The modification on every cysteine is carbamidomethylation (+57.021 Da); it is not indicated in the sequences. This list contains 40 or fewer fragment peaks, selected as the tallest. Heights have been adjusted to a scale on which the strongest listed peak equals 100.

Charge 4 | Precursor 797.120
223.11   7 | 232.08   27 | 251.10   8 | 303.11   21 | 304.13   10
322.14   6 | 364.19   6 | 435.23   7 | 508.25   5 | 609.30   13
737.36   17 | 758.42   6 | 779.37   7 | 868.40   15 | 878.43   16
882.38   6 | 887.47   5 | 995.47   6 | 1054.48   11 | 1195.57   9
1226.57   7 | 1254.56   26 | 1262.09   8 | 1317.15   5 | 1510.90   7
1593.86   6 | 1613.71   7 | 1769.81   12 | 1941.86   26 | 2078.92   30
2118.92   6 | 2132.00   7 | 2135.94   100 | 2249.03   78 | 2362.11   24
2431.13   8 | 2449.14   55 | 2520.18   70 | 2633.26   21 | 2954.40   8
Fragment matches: 2135.94 (y18+); 2249.03 (y19+); 2520.18 (y22+); 2078.92 (y17+); 232.08 (b2+); 1941.86 (y16+); 1254.56 (y10+); 2362.11 (y20+); 303.11 (b3+); 2633.26 (y23+); 737.36 (y6+); 868.40 (y7+); 609.30 (y5+); 1769.81 (y14+); 1054.48 (y8+); 304.13 (internal-ASY-H2O); 251.10 (internal-SY); 2954.40 (y26+); 223.11 (internal-SY-CO); 435.23 (internal-ASYL); 1613.71 (y13+); 2132.00 (b20+); 364.19 (internal-SYL); 2118.92 (y18-NH3+); 322.14 (internal-ASY); 508.25 (y4+); 1317.15 (y23++)
Candidate: CAASYLASIIGHGDRPFDAEWMQTAFDR (almost certain, 99%)
Modifications: only the fixed ones; Chemical formula: C140H205N39O43S2; Calculated mass: 3184.4495 Da; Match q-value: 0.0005; Source protein: Styrene monooxygenase StyA (styA1, A0ABY3YZ84); Protein's organism: Streptomyces rimosus; Neutral mass: 3184.451 Da

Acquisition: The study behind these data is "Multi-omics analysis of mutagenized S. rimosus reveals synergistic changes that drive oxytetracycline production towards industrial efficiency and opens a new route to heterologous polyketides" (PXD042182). The sample was taken from Streptomyces rimosus subsp. rimosus. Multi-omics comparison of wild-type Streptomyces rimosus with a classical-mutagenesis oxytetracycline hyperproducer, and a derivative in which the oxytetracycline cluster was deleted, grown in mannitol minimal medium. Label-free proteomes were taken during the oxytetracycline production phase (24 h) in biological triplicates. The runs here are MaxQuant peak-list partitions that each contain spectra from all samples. The sample: material: cells. Proteins were digested with trypsin. Spectrometer: Q Exactive HF. These are deconvoluted peaks, so an ion of higher charge, the precursor included, can appear at its 1+ m/z.